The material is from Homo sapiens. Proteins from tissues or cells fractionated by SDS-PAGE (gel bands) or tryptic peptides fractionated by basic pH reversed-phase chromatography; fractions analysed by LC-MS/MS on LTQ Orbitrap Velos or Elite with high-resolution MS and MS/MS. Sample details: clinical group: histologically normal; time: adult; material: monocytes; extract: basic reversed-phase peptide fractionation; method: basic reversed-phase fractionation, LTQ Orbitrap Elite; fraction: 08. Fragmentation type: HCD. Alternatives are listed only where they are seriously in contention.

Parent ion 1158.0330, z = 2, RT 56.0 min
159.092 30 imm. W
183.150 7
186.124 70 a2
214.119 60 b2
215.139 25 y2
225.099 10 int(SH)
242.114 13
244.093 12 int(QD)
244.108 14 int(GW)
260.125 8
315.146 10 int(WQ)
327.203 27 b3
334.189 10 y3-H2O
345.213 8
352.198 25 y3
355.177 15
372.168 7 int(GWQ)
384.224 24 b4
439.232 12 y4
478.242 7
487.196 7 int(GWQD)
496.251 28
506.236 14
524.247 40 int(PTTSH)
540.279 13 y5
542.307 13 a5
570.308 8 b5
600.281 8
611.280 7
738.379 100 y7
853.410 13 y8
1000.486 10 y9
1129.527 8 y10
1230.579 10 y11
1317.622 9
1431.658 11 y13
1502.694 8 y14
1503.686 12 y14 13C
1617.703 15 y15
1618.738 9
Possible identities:
1. NVLGWQDANSTEFDPTTSHPV [99%]
Mods: none | Calculated monoisotopic mass: 2314.0502 Da | Neutral mass: 2314.051 Da | Order not fixed by the main ion series: N1-V2, N9-S10, P15-T16, P20-V21